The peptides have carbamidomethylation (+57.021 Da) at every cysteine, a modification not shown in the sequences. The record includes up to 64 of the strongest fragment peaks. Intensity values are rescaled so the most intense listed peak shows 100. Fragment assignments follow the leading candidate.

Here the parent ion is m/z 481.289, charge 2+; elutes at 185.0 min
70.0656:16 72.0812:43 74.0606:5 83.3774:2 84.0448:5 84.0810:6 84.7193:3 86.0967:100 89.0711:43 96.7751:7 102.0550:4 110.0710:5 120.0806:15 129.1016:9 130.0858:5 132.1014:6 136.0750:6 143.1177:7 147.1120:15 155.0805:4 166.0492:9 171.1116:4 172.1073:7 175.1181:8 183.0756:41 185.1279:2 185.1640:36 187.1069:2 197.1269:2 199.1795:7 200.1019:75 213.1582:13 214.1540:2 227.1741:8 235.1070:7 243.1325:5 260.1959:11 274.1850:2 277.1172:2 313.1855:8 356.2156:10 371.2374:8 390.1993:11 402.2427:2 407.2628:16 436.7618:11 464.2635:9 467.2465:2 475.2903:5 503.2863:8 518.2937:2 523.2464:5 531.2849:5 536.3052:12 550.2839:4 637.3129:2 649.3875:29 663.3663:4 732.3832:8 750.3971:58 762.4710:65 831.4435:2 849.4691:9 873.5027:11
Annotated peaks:
ion	m/z
y1+	147.1120
y2+	260.1959
y3+	407.2628
y4+	536.3052
y5+	649.3875
y6+	762.4710
b2+	200.1019
b3+	313.1855
y1-H2O+	129.1016
y1-NH3+	130.0858
y4-H2O+	518.2937
y7-NH3+	873.5027
y7-H2O++	436.7618
b2-NH3+	183.0756
a2+	172.1073
int. LL-CO	199.1795
int. LL	227.1741
int. LE	243.1325
int. EF	277.1172
int. LLE	356.2156
int. LEF	390.1993
int. LLEF	503.2863
imm(E-H2O)	84.0448
imm(K-NH3)	84.0810
imm(L/I)	86.0967
imm(E)	102.0550
imm(F)	120.0806
Peptide: AQLLEFLK
Confidence: 99%
Mods: none | Elemental formula: C46H76N10O12 | Calculated monoisotopic mass: 960.5644 Da | Bond coverage: 6 of 7 | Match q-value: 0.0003 | Order not shown by the fragments: A1-Q2

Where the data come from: Recorded for this sample: organism: Synechococcus; treatment: cyanophage infection. The protease here was trypsin. Acquisition details: instrument Q Exactive, fragmentation HCD.